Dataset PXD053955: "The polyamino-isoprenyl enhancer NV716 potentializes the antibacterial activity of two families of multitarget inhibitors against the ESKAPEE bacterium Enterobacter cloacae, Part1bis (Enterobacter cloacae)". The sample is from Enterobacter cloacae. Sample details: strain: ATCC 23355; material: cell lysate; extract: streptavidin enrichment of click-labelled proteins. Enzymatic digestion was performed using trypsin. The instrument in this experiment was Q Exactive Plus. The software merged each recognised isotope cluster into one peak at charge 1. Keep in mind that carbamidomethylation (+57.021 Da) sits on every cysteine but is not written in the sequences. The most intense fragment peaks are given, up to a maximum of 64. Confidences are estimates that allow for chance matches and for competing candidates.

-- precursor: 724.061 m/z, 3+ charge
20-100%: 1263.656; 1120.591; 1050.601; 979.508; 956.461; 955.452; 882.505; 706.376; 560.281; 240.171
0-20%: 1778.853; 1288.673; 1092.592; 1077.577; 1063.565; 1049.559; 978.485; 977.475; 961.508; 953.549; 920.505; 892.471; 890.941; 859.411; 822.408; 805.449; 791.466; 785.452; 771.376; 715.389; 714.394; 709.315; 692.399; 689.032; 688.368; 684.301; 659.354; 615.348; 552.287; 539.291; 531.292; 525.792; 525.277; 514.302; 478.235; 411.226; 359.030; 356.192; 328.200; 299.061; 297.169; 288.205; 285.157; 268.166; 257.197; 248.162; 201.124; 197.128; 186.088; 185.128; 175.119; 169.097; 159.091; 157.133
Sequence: RHQK[+43.0058]VVEEAPAPGITPELR, fairly confident, 85%
Mods: carbamylation on K4
Elemental formula: C94H156N30O29
Calculated monoisotopic mass: 2169.1654 Da
Cleavages seen: 13 of 18
Measured neutral mass: 2169.161 Da
Order not fixed by the main ion series: R1-K4, G13-I14, P16-E17
Annotated peaks: 175.119 -> y1, 288.205 -> y2, 514.302 -> y4, 615.348 -> y5, 785.452 -> y7, 882.505 -> y8, 953.549 -> y9, 1050.601 -> y10, 297.169 -> b4^2, 692.399 -> b5, 791.466 -> b6, 920.505 -> b7, 1049.559 -> b8, 525.277 -> b8^2, 1120.591 -> b9, 1288.673 -> b11, 552.287 -> b9-17^2, 1092.592 -> a9, 268.166 -> int. PGI